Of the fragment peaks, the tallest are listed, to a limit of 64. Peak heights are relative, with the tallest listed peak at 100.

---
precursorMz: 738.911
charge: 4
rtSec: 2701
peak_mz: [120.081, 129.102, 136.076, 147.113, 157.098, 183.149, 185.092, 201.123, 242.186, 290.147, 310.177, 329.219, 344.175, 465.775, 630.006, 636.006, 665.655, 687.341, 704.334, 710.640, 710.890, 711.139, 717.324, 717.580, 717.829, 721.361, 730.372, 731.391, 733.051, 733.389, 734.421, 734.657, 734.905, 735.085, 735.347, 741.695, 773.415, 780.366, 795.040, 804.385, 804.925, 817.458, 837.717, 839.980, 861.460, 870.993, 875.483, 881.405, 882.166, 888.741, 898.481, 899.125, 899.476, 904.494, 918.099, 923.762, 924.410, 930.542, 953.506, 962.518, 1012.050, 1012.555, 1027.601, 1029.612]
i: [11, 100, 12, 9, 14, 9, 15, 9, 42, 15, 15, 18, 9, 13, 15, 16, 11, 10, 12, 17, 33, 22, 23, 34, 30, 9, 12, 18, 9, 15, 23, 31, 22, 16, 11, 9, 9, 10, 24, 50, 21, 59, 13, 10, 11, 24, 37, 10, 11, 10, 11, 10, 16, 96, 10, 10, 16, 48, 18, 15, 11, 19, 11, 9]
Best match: IKSPNEMVGQKPLGEITTVLGSHLIYK - 0.90
PTMs: none | Molecular formula: C133H222N34O39S | Intensity explained: 60% | Cleavages seen: 12 of 26
Annotation: 147.11 (y1 +K); 310.18 (y2 +Y); 817.46 (y7); 930.54 (y8 +L); 465.78 (y8²⁺); 1029.61 (y9 +V); 870.99 (y16²⁺); 875.48 (y24³⁺); 904.49 (y25³⁺ +S); 710.64 (y26⁴⁺ +K); 242.19 (b2 +IK); 329.22 (b3 +S); 899.48 (b8); 804.93 (b15²⁺); 861.46 (b16²⁺ +I); 962.52 (b18²⁺ +TT); 1012.05 (b19²⁺ +V); 129.10 (y1-H2O); 731.39 (b14-H2O²⁺); 953.51 (b18-H2O²⁺); 734.66 (prec-NH3⁴⁺); 157.10 (internal VG); 185.09 (internal SP); 201.12 (internal TV); 136.08 (imm Y); 710.89 (y26⁴⁺ iso1); 711.14 (y26⁴⁺ iso2); 734.91 (prec-NH3⁴⁺ iso1); 1012.56 (b19²⁺ iso1)

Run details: Sample conditions: run type: standard. Ion dissociation was performed by HCD. These are synthetic peptides, not a digest.